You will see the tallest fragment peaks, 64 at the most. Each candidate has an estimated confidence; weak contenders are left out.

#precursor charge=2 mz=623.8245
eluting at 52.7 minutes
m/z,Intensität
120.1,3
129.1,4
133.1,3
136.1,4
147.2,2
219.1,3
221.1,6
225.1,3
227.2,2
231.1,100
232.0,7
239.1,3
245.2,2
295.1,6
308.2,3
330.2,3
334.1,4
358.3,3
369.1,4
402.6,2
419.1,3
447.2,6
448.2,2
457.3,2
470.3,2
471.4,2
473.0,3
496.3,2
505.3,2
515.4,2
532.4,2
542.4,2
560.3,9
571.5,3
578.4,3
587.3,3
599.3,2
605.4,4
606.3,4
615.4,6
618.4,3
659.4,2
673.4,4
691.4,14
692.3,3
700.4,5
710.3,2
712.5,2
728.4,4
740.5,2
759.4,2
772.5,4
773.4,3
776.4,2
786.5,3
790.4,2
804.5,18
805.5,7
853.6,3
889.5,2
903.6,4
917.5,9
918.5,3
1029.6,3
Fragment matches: y2+ +PD = 231.1, y3+ +V = 330.2, b2+ +M(ox)A = 219.1, b3+ +D = 334.1, b4+ +I = 447.2, b5+ +I = 560.3, b6+ +M = 691.4, b7+ +I = 804.5, b8+ +L = 917.5, b5-H2O+ = 542.4, b6-H2O+ = 673.4, b7-H2O+ = 786.5, a1+ = 120.1, a5+ = 532.4, a7+ = 776.4, a8+ = 889.5, b4+ isotope = 448.2, b6+ isotope = 692.3, b7+ isotope = 805.5, b8+ isotope = 918.5
Best match: M(ox)ADIIMILVPD (99%)
Mods: oxidation on M1; Precursor mass error: -0.3 ppm; Intensity explained: 59%; Bond coverage: 8 of 10; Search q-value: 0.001; Protein match: Ketol-acid reductoisomerase (NADP(+)) (ilvC, B8I1T8); Residues: 73-83; Termini: one end was not made by the enzyme; Order not fixed by the main ion series: M1-A2, P10-D11

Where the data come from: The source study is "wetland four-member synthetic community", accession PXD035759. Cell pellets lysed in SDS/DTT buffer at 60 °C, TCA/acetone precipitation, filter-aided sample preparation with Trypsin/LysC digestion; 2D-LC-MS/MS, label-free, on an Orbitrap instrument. Sample conditions: organism: Ruminiclostridium cellulolyticum + Desulfovibrio vulgaris + Methanospirillum hungatei + Methanosaeta concilii; strain: H10 + Hildenborough + JF-1 + GP6; material: cells (quad-culture cell pellet); medium: modified VM medium with 10 g/L cellulose. Proteins were digested with trypsin. Acquisition: HCD on LTQ Orbitrap Elite. The fragment scans are low resolution (about ±0.5 m/z).